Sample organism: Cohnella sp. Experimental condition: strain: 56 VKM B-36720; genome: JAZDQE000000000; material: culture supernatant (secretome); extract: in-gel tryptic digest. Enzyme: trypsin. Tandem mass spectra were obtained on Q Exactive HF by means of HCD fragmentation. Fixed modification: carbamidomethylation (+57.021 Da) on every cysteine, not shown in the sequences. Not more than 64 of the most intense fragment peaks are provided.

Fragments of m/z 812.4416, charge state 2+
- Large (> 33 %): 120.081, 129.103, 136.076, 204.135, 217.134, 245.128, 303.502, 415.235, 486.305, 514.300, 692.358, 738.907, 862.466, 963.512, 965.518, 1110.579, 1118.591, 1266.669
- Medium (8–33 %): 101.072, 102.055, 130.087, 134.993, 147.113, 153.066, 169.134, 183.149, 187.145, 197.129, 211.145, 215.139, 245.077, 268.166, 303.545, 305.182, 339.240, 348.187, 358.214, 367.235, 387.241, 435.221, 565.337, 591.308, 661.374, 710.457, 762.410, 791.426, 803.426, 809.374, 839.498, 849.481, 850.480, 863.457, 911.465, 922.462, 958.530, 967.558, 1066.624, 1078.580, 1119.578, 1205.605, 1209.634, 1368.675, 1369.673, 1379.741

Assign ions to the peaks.
147.11 = y1 +K, 204.14 = y2 +G, 348.19 = y4 +GS, 435.22 = y5 +S, 591.31 = y7 +GV, 692.36 = y8 +T, 791.43 = y9 +V, 862.47 = y10 +A, 963.51 = y11 +T, 1110.58 = y12 +F, 1209.63 = y13 +V, 1266.67 = y14 +G, 1379.74 = y15 +L, 738.91 = y16 2+ +P, 245.13 = b2 +FP, 358.21 = b3 +L, 415.24 = b4 +G, 514.30 = b5 +V, 661.37 = b6 +F, 762.41 = b7 +T, 129.10 = y1-H2O, 130.09 = y1-NH3, 217.13 = a2, 387.24 = a4, 486.31 = a5, 803.43 = precursor-H2O 2+, 183.15 = internal-PL-CO, 211.15 = internal-PL, 268.17 = internal-PLG, 367.24 = internal-PLGV, 120.08 = imm(F)

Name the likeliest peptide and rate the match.
FPLGVFTAVTGVSGSGK (confidence 99%)

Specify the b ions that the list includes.
b2, b3, b4, b5, b6 and b7.